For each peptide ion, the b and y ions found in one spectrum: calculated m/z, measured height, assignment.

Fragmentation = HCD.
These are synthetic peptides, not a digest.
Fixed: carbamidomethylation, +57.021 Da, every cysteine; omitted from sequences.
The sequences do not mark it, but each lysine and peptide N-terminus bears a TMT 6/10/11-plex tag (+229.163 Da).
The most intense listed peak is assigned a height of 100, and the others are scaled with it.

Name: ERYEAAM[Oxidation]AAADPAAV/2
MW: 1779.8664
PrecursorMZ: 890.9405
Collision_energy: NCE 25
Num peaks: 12
357.213 15 y(4)
472.240 2 y(5)
619.805 3 b(9) 2+
655.324 3 b(10) 2+
712.838 100 b(11) 2+
761.364 4 b(12) 2+
796.882 18 b(13) 2+
807.420 1 b(4)
832.387 23 y(9)
1238.604 2 b(9)
1309.641 2 b(10)
1424.668 9 b(11)

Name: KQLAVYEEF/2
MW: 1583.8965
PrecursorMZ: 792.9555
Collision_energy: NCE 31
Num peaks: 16
166.086 9 y(1)
295.129 4 y(2)
424.171 1 y(3)
450.308 65 b(4) 2+
499.842 87 b(5) 2+
581.373 55 b(6) 2+
587.235 2 y(4)
587.428 10 b(1)
645.895 100 b(7) 2+
710.416 81 b(8) 2+
715.487 7 b(2)
828.571 11 b(3)
899.608 28 b(4)
998.676 26 b(5)
1161.740 9 b(6)
1290.782 7 b(7)

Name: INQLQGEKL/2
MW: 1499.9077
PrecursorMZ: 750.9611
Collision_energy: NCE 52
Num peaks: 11
343.254 100 b(1)
457.297 99 b(2)
489.360 18 y(2)
585.356 55 b(3)
618.402 2 y(3)
675.424 9 y(4)
698.440 9 b(4)
803.482 4 y(5)
826.498 4 b(5)
883.520 1 b(6)
916.567 2 y(6)

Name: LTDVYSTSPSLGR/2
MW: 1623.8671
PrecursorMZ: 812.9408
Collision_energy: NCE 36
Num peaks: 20
175.119 22 y(1)
232.140 6 y(2)
343.254 35 b(1)
444.302 12 b(2)
529.309 19 y(5)
559.329 100 b(3)
616.341 12 y(6)
658.397 41 b(4)
717.389 9 y(7)
804.421 32 y(8)
821.461 33 b(5)
908.493 20 b(6)
967.484 43 y(9)
1009.540 18 b(7)
1066.553 89 y(10)
1096.572 25 b(8)
1181.580 26 y(11)
1280.657 10 b(10)
1282.627 69 y(12)
1450.763 14 b(12)

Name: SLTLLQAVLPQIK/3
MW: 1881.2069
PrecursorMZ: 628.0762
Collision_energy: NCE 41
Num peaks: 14
317.202 4 b(1)
357.739 15 y(4) 2+
376.276 42 y(1)
430.286 6 b(2)
489.360 40 y(2)
531.334 30 b(3)
617.418 17 y(3)
644.418 100 b(4)
714.471 83 y(4)
757.502 53 b(5)
827.555 8 y(5)
885.561 31 b(6)
956.598 24 b(7)
1055.666 6 b(8)

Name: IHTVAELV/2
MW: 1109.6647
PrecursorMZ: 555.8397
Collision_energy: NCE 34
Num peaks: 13
118.086 4 y(1)
231.170 15 y(2)
340.718 28 b(4) 2+
343.254 4 b(1)
376.237 62 b(5) 2+
440.758 100 b(6) 2+
480.313 10 b(2)
497.300 9 b(7) 2+
581.361 15 b(3)
680.429 15 b(4)
751.466 11 b(5)
880.509 24 b(6)
993.593 1 b(7)

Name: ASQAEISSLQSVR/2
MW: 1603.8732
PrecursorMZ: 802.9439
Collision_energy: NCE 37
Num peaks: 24
175.119 67 y(1)
274.187 10 y(2)
301.207 58 b(1)
345.201 1 y(6) 2+
361.219 11 y(3)
388.239 33 b(2)
489.278 10 y(4)
516.298 42 b(3)
587.335 34 b(4)
602.362 8 y(5)
689.394 14 y(6)
716.378 100 b(5)
776.426 29 y(7)
829.462 37 b(6)
889.510 39 y(8)
916.494 23 b(7)
1003.526 27 b(8)
1018.553 23 y(9)
1089.590 34 y(10)
1116.610 11 b(9)
1217.648 16 y(11)
1244.668 11 b(10)
1304.680 47 y(12)
1331.700 5 b(11)

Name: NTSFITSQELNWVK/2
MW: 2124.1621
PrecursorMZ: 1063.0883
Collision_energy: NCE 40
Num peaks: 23
344.213 43 b(1)
376.276 100 y(1)
445.261 27 b(2)
475.344 46 y(2)
532.293 50 b(3)
679.361 75 b(4)
775.466 28 y(4)
792.445 51 b(5)
888.550 16 y(5)
893.493 26 b(6)
980.525 11 b(7)
1017.593 10 y(6)
1108.584 11 b(8)
1145.652 5 y(7)
1232.684 9 y(8)
1237.626 22 b(9)
1333.731 15 y(9)
1350.710 10 b(10)
1446.815 6 y(10)
1464.753 13 b(11)
1593.884 2 y(11)
1650.833 3 b(12)
1749.901 1 b(13)

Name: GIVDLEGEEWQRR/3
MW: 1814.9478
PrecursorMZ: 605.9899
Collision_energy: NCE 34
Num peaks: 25
175.119 18 y(1)
230.143 1 y(3) 2+
287.192 4 b(1)
323.183 20 y(4) 2+
331.220 1 y(2)
387.704 19 y(5) 2+
400.276 13 b(2)
452.225 1 y(6) 2+
459.279 1 y(3)
480.736 43 y(7) 2+
499.344 10 b(3)
545.257 2 y(8) 2+
601.799 100 y(9) 2+
614.371 91 b(4)
645.358 2 y(4)
659.313 2 y(10) 2+
708.847 4 y(11) 2+
727.455 17 b(5)
765.389 2 y(12) 2+
821.425 9 b(12) 2+
856.498 12 b(6)
913.519 5 b(7)
960.465 2 y(7)
1042.562 4 b(8)
1171.604 2 b(9)

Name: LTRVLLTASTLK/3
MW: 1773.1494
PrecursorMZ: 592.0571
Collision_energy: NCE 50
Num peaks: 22
300.705 67 b(3) 2+
343.254 62 b(1)
350.239 13 b(4) 2+
376.276 100 y(1)
406.781 13 b(5) 2+
444.302 32 b(2)
463.323 7 b(6) 2+
489.360 43 y(2)
513.847 17 b(7) 2+
549.366 10 b(8) 2+
590.407 18 y(3)
592.882 7 b(9) 2+
600.403 17 b(3)
677.440 27 y(4)
699.471 5 b(4)
748.477 12 y(5)
812.556 7 b(5)
849.524 8 y(6)
925.640 5 b(6)
962.608 5 y(7)
1026.687 7 b(7)
1097.724 3 b(8)

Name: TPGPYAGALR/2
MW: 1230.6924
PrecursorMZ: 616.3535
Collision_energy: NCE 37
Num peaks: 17
175.119 36 y(1)
288.203 3 y(2)
331.218 52 b(1)
374.211 3 y(7) 2+
416.262 4 y(4)
451.248 4 y(9) 2+
485.292 11 b(3)
487.299 5 y(5)
650.362 3 y(6)
745.408 10 b(5)
747.415 8 y(7)
804.436 13 y(8)
816.445 6 b(6)
873.467 10 b(7)
901.489 100 y(9)
944.504 12 b(8)
1057.588 7 b(9)

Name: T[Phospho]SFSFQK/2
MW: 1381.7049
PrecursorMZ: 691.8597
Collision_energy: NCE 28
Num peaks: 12
376.276 66 y(1)
411.184 100 b(1)
498.216 11 b(2)
504.334 30 y(2)
645.285 16 b(3)
651.403 27 y(3)
732.317 3 b(4)
738.435 29 y(4)
879.385 2 b(5)
885.503 14 y(5)
972.535 49 y(6)
1007.444 6 b(6)

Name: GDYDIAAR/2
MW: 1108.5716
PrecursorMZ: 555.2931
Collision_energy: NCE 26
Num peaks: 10
175.119 31 y(1)
246.156 2 y(2)
317.193 2 y(3)
402.219 23 b(2)
430.277 84 y(4)
680.309 100 b(4)
708.367 24 y(6)
793.393 17 b(5)
864.430 20 b(6)
935.467 29 b(7)

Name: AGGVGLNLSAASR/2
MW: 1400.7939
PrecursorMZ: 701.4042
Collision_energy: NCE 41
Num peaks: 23
175.119 61 y(1)
262.151 12 y(2)
301.207 35 b(1)
333.188 11 y(3)
358.229 18 b(2)
404.225 15 y(4)
415.250 43 b(3)
491.257 17 y(5)
514.319 42 b(4)
571.340 97 b(5)
604.341 14 y(6)
684.424 57 b(6)
718.384 13 y(7)
798.467 100 b(7)
831.468 7 y(8)
888.490 24 y(9)
911.551 14 b(8)
987.558 6 y(10)
998.583 14 b(9)
1044.580 10 y(11)
1069.620 7 b(10)
1101.601 40 y(12)
1140.657 4 b(11)